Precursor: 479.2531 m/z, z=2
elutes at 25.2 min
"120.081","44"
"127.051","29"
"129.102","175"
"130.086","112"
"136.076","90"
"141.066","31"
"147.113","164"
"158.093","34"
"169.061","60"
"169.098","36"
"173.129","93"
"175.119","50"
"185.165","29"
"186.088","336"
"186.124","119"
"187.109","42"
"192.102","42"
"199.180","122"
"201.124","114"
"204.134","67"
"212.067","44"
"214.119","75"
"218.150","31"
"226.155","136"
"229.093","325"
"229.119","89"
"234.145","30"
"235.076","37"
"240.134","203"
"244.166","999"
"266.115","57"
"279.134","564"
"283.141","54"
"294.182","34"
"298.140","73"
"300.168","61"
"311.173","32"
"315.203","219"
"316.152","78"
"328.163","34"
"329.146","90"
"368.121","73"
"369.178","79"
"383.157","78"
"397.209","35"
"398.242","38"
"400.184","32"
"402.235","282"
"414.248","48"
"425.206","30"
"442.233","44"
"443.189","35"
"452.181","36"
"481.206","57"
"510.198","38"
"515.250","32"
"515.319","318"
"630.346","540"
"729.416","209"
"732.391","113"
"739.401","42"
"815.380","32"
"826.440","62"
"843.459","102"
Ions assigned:
mz,ion
129.102,y1-H2O+
130.086,y1-NH3+
147.113,y1+
169.098,int. AP
173.129,int. IS-CO
186.124,int. NV-CO
201.124,int. IS
212.067,b2-NH3+
214.119,int. NV
226.155,y2-H2O+
229.093,b2+
229.119,int. DI
244.166,y2+
298.140,int. DIS-H2O
300.168,a3+
315.203,y3+
316.152,int. DIS
328.163,b3+
329.146,int. NVD
402.235,y4+
442.233,int. NVDI
443.189,b4+
515.319,y5+
630.346,y6+
729.416,y7+
843.459,y8+
Best match: (carb)-ANVDISAPK
Estimated confidence: 99%
PTMs: carbamylation on the N-terminus; Chemical formula: C40H68N12O15; Calculated mass: 956.4927 Da; Explained intensity: 62%; Protein: Neuroblast differentiation-associated protein AHNAK (AHNAK, Q09666); Residues: 1025-1033; Neutral mass: 956.492 Da; Order taken from the database: none

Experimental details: Material from Homo sapiens was analysed. Sample conditions: clinical group: histologically normal; time: adult; material: monocytes; extract: basic reversed-phase peptide fractionation; method: basic reversed-phase fractionation, LTQ Orbitrap Elite; fraction: 26. Proteins were subjected to digestion with trypsin. The data were collected using HCD fragmentation.